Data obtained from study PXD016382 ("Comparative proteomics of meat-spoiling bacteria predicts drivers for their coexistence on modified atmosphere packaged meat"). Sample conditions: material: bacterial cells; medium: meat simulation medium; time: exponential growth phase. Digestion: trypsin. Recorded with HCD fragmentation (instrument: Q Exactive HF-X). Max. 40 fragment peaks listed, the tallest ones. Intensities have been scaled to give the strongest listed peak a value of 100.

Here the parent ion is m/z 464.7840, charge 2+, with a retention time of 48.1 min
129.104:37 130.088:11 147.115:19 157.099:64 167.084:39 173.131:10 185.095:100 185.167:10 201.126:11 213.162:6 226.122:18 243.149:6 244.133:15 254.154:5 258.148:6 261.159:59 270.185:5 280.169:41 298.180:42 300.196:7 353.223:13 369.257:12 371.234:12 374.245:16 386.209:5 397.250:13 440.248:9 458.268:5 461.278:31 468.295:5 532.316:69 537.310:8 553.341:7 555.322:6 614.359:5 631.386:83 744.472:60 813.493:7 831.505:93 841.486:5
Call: PSIVASINK
Estimated probability: 99%
Mods: none | Chemical formula: C41H73N11O13 | Share of listed intensity explained: 93% | Cleavages seen: 8 of 8 | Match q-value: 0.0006 | Protein's organism: Carnobacterium divergens | Residues whose order the peaks leave open: none
Ion assignments:
y1-H2O: 129.104
y1-NH3: 130.088
y1: 147.115
a2: 157.099
b2-H2O: 167.084
internal-SI-CO: 173.131
b2: 185.095
internal-IV-CO: 185.167
internal-SI: 201.126
internal-IV: 213.162
y2-H2O: 243.149
y2-NH3: 244.133
y5-NH3++: 258.148
y2: 261.159
a3: 270.185
b3-H2O: 280.169
b3: 298.180
internal-SIV: 300.196
a4: 369.257
internal-SIVA: 371.234
y3: 374.245
internal-ASIN: 386.209
b4: 397.250
y4: 461.278
y5: 532.316
b6-H2O: 537.310
b6: 555.322
y6-NH3: 614.359
y6: 631.386
y7: 744.472
y8-H2O: 813.493
y8: 831.505